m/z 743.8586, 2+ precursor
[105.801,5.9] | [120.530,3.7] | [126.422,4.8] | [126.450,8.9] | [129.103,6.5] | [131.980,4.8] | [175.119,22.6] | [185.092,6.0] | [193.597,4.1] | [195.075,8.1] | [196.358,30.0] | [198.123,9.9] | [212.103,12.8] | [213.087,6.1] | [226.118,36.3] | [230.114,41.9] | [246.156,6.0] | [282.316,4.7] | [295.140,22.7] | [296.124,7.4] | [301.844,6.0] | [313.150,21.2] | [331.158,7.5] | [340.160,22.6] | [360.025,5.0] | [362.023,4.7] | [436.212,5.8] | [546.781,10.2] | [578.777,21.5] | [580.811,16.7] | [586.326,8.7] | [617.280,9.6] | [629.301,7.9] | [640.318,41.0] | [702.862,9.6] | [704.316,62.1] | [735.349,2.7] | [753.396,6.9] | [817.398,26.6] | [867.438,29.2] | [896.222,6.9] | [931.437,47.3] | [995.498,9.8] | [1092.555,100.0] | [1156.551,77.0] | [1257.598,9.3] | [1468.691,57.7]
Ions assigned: y1 = 175.12; y2 = 246.16; y5 = 617.28; y6 = 704.32; y7 = 817.40; y8 = 931.44; y10 = 1156.55; y10++ = 578.78; y11 = 1257.60; y11++ = 629.30; b2 = 230.11; b3 = 331.16; y6-CH4SO = 640.32; y7-CH4SO = 753.40; y8-CH4SO = 867.44; y9-CH4SO = 995.50; y10-CH4SO = 1092.56; y10-CH4SO++ = 546.78; b2-H2O = 212.10; b2-NH3 = 213.09; b3-H2O = 313.15; precursor-NH3++ = 735.35; PQ-CO internal = 198.12; PQ internal = 226.12; PQN internal = 340.16
Proposed peptide: QTTPQNISSM[+15.9949]HAR 99%
Molecular formula: C59H99N21O22S
Precursor mass error: +2.2 ppm
Intensity explained: 73%
Bonds covered: 8 of 12
Neutral mass: 1485.703 Da
Residues whose order the peaks leave open: Q1-T2, P4-Q5, S9-H11

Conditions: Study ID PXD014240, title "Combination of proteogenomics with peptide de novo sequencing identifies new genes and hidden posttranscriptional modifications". Source species: Sordaria macrospora. Experimental condition: strain: R19027 (wild type); genotype: wild type; genome: PRJNA391581; material: mycelium; time: 7 days; medium: BMM liquid medium; method: trypsin digestion, pH 8. The proteins had been digested by trypsin.